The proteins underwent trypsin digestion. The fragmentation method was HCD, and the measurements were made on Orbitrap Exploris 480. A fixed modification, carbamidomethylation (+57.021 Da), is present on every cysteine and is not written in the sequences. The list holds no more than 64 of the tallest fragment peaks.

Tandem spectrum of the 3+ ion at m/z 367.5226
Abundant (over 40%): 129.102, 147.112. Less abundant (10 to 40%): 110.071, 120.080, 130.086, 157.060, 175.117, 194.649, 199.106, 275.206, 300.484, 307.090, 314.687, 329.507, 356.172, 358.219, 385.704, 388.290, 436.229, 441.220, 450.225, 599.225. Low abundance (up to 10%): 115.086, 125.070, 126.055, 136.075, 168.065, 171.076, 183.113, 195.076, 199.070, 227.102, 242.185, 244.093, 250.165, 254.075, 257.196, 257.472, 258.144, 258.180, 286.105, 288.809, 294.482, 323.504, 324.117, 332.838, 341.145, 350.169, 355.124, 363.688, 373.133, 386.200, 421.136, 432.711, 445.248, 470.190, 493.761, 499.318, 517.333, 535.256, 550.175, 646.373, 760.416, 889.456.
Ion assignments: 129.102 y1-H2O | 130.086 y1-NH3 | 147.112 y1 | 194.649 y3^2 | 195.076 b2-NH3 | 250.165 y4-H2O^2 | 257.196 y2-H2O | 258.180 y2-NH3 | 275.206 y2 | 314.687 y5-H2O^2 | 324.117 b3-NH3 | 329.507 y8^3 | 341.145 b3 | 355.124 internal ENE-H2O | 373.133 internal ENE | 388.290 y3 | 436.229 y7-H2O^2 | 493.761 y8^2 | 499.318 y4-H2O | 517.333 y4 | 599.225 internal PENEE | 646.373 y5 | 760.416 y6 | 889.456 y7
Best match: NPENEEIKK (0.99)
Calculated monoisotopic mass: 1099.5510 Da
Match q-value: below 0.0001